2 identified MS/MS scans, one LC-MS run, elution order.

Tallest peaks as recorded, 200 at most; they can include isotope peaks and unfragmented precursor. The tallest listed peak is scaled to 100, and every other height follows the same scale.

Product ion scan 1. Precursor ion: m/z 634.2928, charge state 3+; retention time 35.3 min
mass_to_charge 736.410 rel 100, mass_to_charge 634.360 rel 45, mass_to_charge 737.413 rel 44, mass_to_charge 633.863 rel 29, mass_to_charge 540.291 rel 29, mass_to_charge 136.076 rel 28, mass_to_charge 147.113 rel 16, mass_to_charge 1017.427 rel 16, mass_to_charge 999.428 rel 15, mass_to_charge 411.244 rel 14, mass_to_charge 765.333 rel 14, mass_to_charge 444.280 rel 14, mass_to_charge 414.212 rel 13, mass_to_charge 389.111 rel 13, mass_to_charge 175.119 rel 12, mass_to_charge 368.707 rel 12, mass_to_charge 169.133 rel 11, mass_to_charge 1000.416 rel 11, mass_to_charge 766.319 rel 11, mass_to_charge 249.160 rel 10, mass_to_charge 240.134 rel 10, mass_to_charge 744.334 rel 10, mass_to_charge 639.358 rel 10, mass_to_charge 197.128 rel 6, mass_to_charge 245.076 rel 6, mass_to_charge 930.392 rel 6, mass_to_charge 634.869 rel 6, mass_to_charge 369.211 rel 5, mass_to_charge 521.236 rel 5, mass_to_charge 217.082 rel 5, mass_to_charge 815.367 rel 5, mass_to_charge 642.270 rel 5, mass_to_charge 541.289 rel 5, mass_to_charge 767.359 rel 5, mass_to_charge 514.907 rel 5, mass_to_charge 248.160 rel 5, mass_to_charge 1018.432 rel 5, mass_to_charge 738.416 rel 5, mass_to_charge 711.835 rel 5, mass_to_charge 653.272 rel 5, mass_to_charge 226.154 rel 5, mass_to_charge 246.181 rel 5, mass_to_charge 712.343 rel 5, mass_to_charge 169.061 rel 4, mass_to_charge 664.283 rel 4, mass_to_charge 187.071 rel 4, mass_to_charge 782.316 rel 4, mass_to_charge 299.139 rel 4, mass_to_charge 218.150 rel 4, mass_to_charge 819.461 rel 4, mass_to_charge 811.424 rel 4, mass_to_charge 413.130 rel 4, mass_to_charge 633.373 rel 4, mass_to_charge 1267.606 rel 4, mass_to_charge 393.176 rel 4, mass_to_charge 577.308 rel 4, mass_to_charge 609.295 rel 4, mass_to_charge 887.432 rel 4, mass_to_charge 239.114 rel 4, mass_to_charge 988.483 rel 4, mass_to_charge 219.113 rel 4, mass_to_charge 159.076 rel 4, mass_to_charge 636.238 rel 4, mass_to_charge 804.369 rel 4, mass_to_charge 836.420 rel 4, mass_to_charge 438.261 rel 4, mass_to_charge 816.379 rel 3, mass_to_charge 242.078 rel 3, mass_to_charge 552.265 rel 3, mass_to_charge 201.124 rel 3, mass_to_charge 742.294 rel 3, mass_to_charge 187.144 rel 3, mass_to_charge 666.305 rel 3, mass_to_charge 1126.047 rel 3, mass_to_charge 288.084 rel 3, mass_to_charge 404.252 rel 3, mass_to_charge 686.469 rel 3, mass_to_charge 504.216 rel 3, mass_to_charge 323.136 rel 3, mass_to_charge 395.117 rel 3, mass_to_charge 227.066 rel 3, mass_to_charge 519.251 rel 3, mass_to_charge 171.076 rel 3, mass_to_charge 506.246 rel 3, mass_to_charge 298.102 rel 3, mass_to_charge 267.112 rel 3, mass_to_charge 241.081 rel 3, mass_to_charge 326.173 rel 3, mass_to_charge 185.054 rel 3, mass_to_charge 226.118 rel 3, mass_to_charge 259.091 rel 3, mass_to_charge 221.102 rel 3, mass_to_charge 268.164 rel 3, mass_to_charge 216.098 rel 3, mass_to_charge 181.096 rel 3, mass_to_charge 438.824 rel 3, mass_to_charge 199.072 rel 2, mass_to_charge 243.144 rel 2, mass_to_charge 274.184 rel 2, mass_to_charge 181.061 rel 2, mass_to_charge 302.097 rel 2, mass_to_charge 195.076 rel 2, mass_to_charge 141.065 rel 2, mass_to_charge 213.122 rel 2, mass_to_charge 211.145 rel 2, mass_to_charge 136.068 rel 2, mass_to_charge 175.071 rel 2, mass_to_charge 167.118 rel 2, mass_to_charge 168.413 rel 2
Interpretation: YLHTNDADSM[Oxidation]PVEHVR as its M+1 isotope, probability 99%
Elemental formula: C80H122N24O28S
Explained intensity: 49%
Bond coverage: 11 of 15
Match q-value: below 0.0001
Order not fixed by the main ion series: Y1-H3, T4-D6
Fragment annotation: 136.076 Y immonium, 159.076 int DA-CO, 169.133 int PV-CO, 175.119 y1, 187.071 int DA, 197.128 int PV, 216.098 int TN, 221.102 int HT-H2O, 239.114 int HT, 249.160 a2, 274.184 y2, 302.097 int DAD, 326.173 int PVE, 368.707 y6^2, 369.211 y6^2 M+1, 411.244 y3, 414.212 b3, 540.291 y4, 541.289 y4 M+1, 639.358 y5, 736.410 y6, 737.413 y6 M+1, 738.416 y6 M+2, 744.334 b6, 815.367 b7, 930.392 b8, 999.428 b9-H2O, 1017.427 b9, 1018.432 b9 M+1

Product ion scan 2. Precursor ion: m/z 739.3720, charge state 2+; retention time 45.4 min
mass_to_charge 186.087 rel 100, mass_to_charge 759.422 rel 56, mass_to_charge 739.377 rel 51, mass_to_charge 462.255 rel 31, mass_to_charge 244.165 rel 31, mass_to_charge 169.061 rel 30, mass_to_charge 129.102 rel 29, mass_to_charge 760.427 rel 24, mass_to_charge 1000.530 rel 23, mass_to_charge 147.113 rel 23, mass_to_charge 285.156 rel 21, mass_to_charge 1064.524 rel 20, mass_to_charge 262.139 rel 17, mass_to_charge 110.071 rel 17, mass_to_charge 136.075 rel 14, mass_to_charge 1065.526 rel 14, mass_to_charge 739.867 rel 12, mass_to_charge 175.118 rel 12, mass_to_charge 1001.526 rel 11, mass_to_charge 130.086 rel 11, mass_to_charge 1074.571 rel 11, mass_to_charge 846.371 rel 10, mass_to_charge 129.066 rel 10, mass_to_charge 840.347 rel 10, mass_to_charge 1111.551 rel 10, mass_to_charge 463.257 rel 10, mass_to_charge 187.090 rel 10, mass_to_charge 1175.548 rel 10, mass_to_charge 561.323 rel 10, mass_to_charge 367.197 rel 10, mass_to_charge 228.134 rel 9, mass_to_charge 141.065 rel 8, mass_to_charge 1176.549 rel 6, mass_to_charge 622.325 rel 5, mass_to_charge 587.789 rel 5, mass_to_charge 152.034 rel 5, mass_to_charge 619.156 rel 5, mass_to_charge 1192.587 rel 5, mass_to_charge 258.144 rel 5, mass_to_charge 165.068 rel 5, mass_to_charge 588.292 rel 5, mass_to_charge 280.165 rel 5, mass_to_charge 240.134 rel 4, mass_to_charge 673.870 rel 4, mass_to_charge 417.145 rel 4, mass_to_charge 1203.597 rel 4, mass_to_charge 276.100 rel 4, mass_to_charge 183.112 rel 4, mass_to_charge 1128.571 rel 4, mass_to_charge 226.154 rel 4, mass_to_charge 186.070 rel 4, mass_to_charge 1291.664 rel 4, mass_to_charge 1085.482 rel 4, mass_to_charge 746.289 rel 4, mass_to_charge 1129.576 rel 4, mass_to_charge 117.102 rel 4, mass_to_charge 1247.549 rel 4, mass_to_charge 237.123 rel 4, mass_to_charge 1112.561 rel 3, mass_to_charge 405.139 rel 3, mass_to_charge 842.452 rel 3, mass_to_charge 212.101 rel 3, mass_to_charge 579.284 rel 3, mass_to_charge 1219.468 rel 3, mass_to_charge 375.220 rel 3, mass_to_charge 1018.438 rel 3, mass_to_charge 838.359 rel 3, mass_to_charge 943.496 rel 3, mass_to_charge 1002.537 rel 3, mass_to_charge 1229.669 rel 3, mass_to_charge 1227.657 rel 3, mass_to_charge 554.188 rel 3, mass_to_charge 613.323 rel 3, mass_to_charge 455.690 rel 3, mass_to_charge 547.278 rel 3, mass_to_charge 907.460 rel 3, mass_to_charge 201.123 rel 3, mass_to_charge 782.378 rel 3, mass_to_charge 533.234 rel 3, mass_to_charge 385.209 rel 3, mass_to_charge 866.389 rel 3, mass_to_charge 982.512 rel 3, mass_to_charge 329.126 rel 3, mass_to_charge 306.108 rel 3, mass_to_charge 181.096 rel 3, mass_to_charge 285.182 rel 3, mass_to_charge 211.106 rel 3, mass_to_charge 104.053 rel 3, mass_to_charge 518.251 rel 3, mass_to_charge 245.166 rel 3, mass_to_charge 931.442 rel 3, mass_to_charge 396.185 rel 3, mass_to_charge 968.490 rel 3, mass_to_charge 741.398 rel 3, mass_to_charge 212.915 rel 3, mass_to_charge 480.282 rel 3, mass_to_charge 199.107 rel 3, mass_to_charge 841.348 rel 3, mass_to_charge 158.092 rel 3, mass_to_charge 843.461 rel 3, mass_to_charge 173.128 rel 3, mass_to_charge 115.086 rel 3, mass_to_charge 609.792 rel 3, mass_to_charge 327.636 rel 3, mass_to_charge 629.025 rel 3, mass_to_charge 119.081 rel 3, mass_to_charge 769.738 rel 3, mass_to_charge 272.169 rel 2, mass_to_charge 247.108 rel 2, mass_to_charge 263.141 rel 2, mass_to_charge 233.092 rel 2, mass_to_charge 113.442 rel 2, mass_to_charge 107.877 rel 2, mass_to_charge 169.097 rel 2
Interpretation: GQVQGTM[Oxidation]PTVSIDK as its M+1 isotope, probability 99%
Elemental formula: C61H105N17O23S
Explained intensity: 56%
Bond coverage: 9 of 13
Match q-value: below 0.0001
Order not fixed by the main ion series: G1-Q2, G5-M7, P8-T9
Fragment annotation: 104.053 M immonium, 129.102 y1-H2O, 130.086 y1-NH3, 147.113 y1, 158.092 a2, 169.061 b2-NH3, 173.128 int TV-CO, 181.096 int PT-H2O, 183.112 int TV-H2O, 186.087 b2, 187.090 b2 M+1, 199.107 int PT, 201.123 int TV, 228.134 int QV, 262.139 y2, 263.141 y2 M+1, 285.156 b3, 306.108 int GTM[Oxidation], 375.220 y3, 385.209 int PTVS, 396.185 b4-NH3, 462.255 y4, 463.257 y4 M+1, 561.323 y5, 587.789 y11-H2O^2, 588.292 y11-H2O^2 M+1, 759.422 y7, 760.427 y7 M+1, 1000.530 y10-CH4SO, 1001.526 y10-CH4SO M+1, 1002.537 y10-CH4SO M+2, 1064.524 y10, 1065.526 y10 M+1, 1085.482 b11-NH3, 1175.548 y11-NH3, 1176.549 y11-NH3 M+1, 1192.587 y11, 1227.657 y12-CH4SO, 1291.664 y12

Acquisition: Sample from Mytilus edulis. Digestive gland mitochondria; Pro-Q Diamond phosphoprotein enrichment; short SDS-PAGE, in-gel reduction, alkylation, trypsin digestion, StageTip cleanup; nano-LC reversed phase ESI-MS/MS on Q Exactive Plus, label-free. The sample: material: digestive gland mitochondria; extract: phosphoprotein enrichment; treatment: hypoxia-reoxygenation (10 min anoxia, 15 min reoxygenation). Peptides were produced with trypsin as the protease.